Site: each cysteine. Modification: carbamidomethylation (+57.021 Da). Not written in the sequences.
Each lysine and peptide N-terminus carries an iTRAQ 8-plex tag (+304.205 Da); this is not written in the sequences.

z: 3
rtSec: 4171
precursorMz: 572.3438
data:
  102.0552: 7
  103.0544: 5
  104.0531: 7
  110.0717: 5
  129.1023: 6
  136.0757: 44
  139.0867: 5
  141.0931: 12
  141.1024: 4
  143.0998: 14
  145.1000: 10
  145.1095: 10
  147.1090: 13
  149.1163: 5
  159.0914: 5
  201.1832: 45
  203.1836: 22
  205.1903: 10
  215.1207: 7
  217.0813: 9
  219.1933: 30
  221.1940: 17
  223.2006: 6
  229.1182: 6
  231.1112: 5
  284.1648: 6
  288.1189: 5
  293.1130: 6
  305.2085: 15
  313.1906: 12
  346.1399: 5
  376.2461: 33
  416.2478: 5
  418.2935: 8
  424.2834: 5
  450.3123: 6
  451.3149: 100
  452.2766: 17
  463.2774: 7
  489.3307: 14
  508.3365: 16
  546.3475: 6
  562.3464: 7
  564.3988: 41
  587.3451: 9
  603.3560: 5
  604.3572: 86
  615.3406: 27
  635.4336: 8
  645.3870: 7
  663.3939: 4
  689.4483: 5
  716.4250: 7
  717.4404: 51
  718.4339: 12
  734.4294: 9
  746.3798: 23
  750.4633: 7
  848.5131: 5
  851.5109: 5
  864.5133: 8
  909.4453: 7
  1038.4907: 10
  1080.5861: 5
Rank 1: AIDLFTDAIK, 99%
Molecular formula: C65[13C]14H131N17[15N]2O22
Monoisotopic mass: 1714.0126 Da
Precursor error: -1.8 ppm
Matched intensity: 42%
Order not fixed by the main ion series: none
Interpreted peaks:
- 451.31: y1
- 564.40: y2
- 635.43: y3
- 750.46: y4
- 851.51: y5
- 376.25: b1
- 489.33: b2
- 604.36: b3
- 717.44: b4
- 864.51: b5
- 1080.59: b7
- 689.45: a4
- 288.12: int. TDA
- 305.21: tag ion

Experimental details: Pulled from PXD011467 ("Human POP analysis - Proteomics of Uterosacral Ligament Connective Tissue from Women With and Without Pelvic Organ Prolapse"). Taxon: Homo sapiens. The sample: material: uterosacral ligament connective tissue. Proteins were subjected to digestion with trypsin. Data acquired on Q Exactive.